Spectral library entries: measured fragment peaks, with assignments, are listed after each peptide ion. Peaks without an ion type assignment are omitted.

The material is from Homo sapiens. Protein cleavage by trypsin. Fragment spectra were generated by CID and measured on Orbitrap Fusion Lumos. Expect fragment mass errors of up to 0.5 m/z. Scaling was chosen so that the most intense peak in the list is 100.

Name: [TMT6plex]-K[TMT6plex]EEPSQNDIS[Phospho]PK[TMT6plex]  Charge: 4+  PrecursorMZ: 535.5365
237.30	20	y2++
271.70	34	y3-H3PO4++
320.81	19	y3++
328.42	14	y4-H3PO4++
376.35	19	y1
423.37	22	b3++
473.40	26	y2
474.51	5	y2 13C
542.31	3	y3-H3PO4
570.41	9	b6-H2O++
579.41	32	b6++
636.59	21	b7++
640.28	13	y3
641.35	3	y3 13C
694.13	77	b8++
750.63	100	b9++
785.14	30	b10-H3PO4++
Probability correct: 99%

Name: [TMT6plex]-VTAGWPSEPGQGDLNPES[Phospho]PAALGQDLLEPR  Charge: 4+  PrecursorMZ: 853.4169
272.16	31	y2
401.25	40	y3
501.36	4	b3
514.25	11	y4
558.33	11	b4
627.28	7	y5
742.39	10	y6
744.36	100	b5
745.30	39	b5 13C
788.07	6	y15-H3PO4++
837.23	35	y15++
870.51	32	y7
894.20	18	y16++
927.40	33	y8
928.69	42	b7
1036.86	28	y19++
1040.49	13	y9
1057.43	82	b8 or b18-H2O++
1128.54	7	y22-H3PO4++
1428.58	5	y13-H2O
Probability correct: 99%

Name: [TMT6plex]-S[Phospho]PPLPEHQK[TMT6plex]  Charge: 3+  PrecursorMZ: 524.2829
321.21	26	y3++
352.24	2	b5-H3PO4++
376.44	19	y1
397.14	30	b1
398.07	2	b1 13C
434.38	32	y5++
485.70	21	b7-H3PO4++
504.35	23	y2
505.34	3	y2 13C
518.31	19	p-H2O+++
587.91	100	y8++
606.31	8	b4-H3PO4
624.35	7	y3-NH3
641.40	7	y3
704.43	22	b4
832.40	3	b6-H3PO4
930.49	9	b6
Probability correct: 99%

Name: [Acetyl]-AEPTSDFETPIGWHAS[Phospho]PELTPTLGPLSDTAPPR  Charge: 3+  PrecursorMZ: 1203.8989
369.26	10	y3
541.30	7	y5
661.58	36	y13++
711.98	20	y14++
743.34	5	y7
953.33	16	y9
954.40	8	y9 13C
1010.43	45	y10
1011.39	15	y10 13C
1020.34	15	b9
1021.38	6	b9 13C
1069.49	10	y20++
1094.70	9	b19++
1096.44	6	b20-H3PO4++
1123.55	100	y11
1191.03	48	y22++
1287.49	9	b12
1295.85	34	y24++
1321.65	20	y13
1346.47	35	y25++
1411.11	12	y26++
1422.76	11	y14
1423.75	10	y14 13C
1428.59	8	b27-H3PO4++
1572.67	8	b30-H3PO4++
1621.55	12	b30++
1684.79	8	y31++
Probability correct: 98%